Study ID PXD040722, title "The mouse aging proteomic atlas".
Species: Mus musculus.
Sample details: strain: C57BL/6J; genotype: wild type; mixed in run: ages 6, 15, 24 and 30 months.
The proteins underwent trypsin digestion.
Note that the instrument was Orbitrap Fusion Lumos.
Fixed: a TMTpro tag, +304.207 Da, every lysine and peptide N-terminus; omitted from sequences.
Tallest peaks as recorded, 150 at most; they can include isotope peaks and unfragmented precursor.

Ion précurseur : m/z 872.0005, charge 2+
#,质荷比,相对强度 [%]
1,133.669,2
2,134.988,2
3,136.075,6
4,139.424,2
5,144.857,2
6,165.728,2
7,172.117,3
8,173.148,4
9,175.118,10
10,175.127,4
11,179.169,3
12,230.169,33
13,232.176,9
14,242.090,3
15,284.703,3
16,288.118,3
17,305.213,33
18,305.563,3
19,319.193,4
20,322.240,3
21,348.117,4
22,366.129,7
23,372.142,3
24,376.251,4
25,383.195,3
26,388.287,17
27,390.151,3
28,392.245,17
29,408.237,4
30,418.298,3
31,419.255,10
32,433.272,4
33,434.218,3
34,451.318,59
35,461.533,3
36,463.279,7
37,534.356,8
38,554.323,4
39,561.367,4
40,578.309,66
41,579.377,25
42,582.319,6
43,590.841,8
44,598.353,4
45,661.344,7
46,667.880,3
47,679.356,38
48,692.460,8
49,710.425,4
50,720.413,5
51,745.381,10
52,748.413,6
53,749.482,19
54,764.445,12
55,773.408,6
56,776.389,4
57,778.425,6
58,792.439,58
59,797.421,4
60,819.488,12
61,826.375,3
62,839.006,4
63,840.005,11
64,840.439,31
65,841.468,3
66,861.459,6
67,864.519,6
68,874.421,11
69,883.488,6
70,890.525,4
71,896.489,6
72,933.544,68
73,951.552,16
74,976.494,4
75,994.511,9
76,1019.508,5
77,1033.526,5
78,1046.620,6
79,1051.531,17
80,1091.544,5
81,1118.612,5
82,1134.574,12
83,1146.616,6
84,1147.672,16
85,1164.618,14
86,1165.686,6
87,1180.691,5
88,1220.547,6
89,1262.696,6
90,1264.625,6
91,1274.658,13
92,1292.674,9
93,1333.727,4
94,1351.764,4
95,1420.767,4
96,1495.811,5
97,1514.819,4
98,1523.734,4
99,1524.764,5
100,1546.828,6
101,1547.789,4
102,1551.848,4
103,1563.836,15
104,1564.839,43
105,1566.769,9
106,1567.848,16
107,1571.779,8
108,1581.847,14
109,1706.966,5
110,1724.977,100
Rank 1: SADTLW[+15.9949]GIQK
Conf.: 0.90
Mods: oxidation on W6
Molecular formula: C66[13C]14H129N15[15N]4O23
Precursor mass error: +0.3 ppm
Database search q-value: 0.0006
Protein's organism: Mus musculus
Precursor neutral mass: 1741.986 Da
Fragment annotation: internal ADT (288.118), intact tag (305.213), b1 (392.245), y1 (451.318), b2 (463.279), y2-H2O (561.367), b3 (578.309), y2 (579.377), b4-H2O (661.344), b4 (679.356), y3 (692.460), y4 (749.482), a5 (764.445), b5 (792.439), y5 (951.552), b6-H2O (976.494), b6 (994.511), b7-H2O (1033.526), b7 (1051.531), b8-H2O (1146.616), y7-H2O (1147.672), b8 (1164.618), y7 (1165.686), y8-H2O (1262.696), b9-H2O (1274.658), b9 (1292.674), y9-H2O (1333.727)